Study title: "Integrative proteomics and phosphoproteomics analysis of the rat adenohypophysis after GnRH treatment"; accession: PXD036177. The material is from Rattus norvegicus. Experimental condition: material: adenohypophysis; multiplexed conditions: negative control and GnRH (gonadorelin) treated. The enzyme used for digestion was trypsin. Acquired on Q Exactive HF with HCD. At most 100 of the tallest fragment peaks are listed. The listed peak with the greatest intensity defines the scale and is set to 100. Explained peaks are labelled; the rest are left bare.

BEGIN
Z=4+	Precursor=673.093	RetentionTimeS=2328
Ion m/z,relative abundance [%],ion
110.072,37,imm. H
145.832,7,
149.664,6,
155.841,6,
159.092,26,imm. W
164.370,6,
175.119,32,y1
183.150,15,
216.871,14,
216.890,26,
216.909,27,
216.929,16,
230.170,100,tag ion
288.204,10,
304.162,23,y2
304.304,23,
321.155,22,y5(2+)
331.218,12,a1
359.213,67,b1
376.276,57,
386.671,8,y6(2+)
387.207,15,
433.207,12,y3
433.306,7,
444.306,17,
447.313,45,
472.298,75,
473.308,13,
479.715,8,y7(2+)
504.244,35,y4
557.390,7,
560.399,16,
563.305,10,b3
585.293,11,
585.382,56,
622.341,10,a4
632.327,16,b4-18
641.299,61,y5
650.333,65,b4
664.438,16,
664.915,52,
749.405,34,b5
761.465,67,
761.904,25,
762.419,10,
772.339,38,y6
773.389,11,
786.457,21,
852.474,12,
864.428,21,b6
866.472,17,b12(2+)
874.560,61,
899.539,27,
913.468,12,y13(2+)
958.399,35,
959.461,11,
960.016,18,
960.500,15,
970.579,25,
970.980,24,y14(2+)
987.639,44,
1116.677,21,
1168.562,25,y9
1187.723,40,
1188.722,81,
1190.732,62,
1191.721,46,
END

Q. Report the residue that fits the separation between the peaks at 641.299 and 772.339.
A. Gap: 131.040 | Match: methionine (M) | Residue mass: 131.040

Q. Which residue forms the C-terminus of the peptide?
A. Arginine (R).

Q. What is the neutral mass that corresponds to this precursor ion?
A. A neutral mass of 2688.343 Da follows from (m/z − 1.00728) × 4.

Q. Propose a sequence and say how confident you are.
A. {"[TMT6plex]-EFGSVN[Deamidated]GENK[TMT6plex]PIWMHAEER": "98%"}

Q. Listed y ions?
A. y1, y2, y3, y4, y5, y6, y7, y9, y13 and y14.